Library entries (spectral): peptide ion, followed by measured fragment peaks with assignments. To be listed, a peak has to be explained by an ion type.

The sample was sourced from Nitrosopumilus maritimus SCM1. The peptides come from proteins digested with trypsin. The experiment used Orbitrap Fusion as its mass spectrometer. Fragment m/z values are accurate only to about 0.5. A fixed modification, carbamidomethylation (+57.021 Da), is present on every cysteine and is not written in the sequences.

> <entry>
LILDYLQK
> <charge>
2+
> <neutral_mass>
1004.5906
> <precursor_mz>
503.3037
129.12 4.1 "y1-18"
136.10 9.5 "imm(Y)"
147.12 3.2 "y1"
199.24 100.0 "a2"
227.22 24.8 "b2"
257.20 6.0 "y2-18"
258.17 12.0 "y2-17"
275.21 13.9 "y2"
388.28 8.3 "y3"
389.30 1.9 "y3 13C"
551.35 19.5 "y4"
552.36 5.9 "y4 13C"
666.43 19.1 "y5"
667.43 6.7 "y5 13C"
762.43 3.6 "y6-17"
763.51 1.3 "y6-17 13C"
779.45 97.0 "y6"
780.47 43.3 "y6 13C"
892.56 14.0 "y7"
893.57 8.9 "y7 13C"
Conf.: 0.99

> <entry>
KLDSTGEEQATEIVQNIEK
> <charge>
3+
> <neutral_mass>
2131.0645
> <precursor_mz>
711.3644
147.12 12.9 "y1"
258.15 13.1 "y2-18"
276.12 12.8 "y2"
357.22 36.5 "b3"
503.39 31.3 "y4"
530.31 17.7 "b10^2"
545.38 17.4 "b5"
571.80 12.6 "b11-18^2"
631.44 52.1 "y5"
632.37 22.7 "y5 13C"
705.74 17.7 "precursor-18^3"
730.44 100.0 "y6"
843.54 73.0 "y7"
844.57 31.4 "y7 13C"
860.42 31.0 "b8"
972.55 50.1 "y8"
973.60 24.1 "y8 13C"
988.53 33.5 "b9"
989.55 17.6 "b9 13C"
1059.53 28.5 "b10"
1060.56 15.0 "b10 13C"
1073.60 44.7 "y9"
1074.62 24.0 "y9 13C"
1127.65 10.7 "y10-17"
1143.55 13.2 "b11-17"
1144.67 20.2 "y10"
1145.67 15.9 "y10 13C"
1289.64 30.0 "b12"
1290.67 20.6 "b12 13C"
Conf.: 0.99

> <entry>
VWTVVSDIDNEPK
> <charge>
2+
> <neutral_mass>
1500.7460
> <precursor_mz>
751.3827
129.17 9.2 "y1-18"
130.10 9.8 "y1-17"
147.18 6.2 "y1"
159.07 9.9 "imm(W)"
226.15 5.9 "y2-18"
244.18 26.4 "y2"
258.17 37.9 "a2"
286.20 54.9 "b2"
355.25 7.8 "y3-18"
369.25 32.9 "b3-18"
373.21 7.3 "y3"
387.25 32.1 "b3"
458.27 6.8 "a4"
468.27 23.1 "b4-18"
486.27 12.0 "b4"
487.33 21.1 "y4"
567.45 6.5 "b5-18"
602.39 10.0 "y5"
692.86 5.2 "y12-18^2"
715.45 22.4 "y6"
716.35 5.3 "y6 13C"
742.42 7.5 "precursor-18^2"
830.44 14.4 "y7"
917.46 83.3 "y8"
918.48 30.6 "y8 13C"
1016.54 100.0 "y9"
1017.54 35.5 "y9 13C"
1115.60 37.5 "y10"
1116.58 19.1 "y10 13C"
1216.63 93.2 "y11"
1217.68 53.8 "y11 13C"
Conf.: 0.99